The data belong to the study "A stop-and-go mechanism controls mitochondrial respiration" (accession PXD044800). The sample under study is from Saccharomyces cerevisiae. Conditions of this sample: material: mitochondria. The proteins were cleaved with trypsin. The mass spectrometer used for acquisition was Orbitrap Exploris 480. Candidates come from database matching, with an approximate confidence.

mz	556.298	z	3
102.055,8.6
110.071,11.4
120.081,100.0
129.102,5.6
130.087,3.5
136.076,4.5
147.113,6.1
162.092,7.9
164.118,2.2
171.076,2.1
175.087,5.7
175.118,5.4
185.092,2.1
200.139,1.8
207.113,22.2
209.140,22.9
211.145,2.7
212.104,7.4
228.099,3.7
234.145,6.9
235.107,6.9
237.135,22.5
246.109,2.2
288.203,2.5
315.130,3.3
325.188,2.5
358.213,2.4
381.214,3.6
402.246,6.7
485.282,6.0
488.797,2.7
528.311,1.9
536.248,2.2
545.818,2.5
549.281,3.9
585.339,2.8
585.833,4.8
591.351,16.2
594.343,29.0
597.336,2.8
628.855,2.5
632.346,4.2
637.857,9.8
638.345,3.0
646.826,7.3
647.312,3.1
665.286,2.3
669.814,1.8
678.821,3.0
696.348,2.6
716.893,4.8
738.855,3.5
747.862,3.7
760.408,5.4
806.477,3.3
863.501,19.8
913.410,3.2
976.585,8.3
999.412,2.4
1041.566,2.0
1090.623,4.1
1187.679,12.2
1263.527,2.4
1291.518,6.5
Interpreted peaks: immonium F 120.081, y1-H2O 129.102, y1-NH3 130.087, y1 147.113, int SP 185.092, a2 207.113, int PL 211.145, int PN 212.104, int SGT-H2O 228.099, y2 234.145, b2 235.107, int SGT 246.109, int PNL 325.188, int PLF 358.213, y3 381.214, y9++ 488.797, y10++ 545.818, y11-H2O++ 585.339, y11-NH3++ 585.833, y5 591.351, y11++ 594.343, int PNLGSK 597.336, y12-H2O++ 628.855, y12++ 637.857, y14++ 716.893, y15++ 760.408, y7 806.477, y8 863.501, y9 976.585, y10 1090.623, y11 1187.679
Candidate peptides:
  FSGTSPNLGSKPLFSK | 99%
Modified residues: none
Molecular formula: C76H119N19O23
Theoretical neutral mass: 1665.8726 Da
Bonds covered: 12 of 15
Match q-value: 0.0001
Source protein: Mitochondrial membrane protein FMP33 (FMP33, P46998)
Organism: Saccharomyces cerevisiae
Precursor neutral mass: 1665.872 Da
Stretches of unproven order: G3-T4, S10-K11, P12-L13